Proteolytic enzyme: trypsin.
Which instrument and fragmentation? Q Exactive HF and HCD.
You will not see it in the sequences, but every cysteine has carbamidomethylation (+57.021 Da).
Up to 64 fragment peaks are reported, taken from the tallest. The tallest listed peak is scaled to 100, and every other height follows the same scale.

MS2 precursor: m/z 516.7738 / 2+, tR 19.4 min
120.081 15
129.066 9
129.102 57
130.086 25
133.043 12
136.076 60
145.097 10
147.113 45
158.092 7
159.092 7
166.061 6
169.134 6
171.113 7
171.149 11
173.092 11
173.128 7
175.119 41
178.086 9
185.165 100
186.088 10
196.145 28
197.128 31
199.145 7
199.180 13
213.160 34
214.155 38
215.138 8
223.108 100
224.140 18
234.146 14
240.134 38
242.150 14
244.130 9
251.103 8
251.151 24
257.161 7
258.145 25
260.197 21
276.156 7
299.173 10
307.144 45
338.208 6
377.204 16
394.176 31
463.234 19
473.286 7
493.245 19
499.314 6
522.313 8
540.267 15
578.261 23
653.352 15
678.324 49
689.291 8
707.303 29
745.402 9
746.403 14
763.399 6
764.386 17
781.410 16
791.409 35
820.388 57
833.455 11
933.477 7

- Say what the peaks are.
  m/z 147.11: y1 +K
m/z 307.14: y2 +C
m/z 463.23: y4 +GV
m/z 578.26: y5 +D
m/z 707.30: y6 +E
m/z 820.39: y7 +I
m/z 933.48: y8 +I
m/z 213.16: b2 +VI
m/z 129.10: y1-H2O
m/z 130.09: y1-NH3
m/z 689.29: y6-H2O
m/z 185.17: a2
m/z 133.04: imm C(cam)

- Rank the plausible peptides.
  VIIEDGVCK
Confidence: 0.99
Probably co-isolated: QLLGQVCSK [z=2] - y2 234.15, b2 242.15, y3 394.18, y4 493.25, y6 678.32, y7 791.41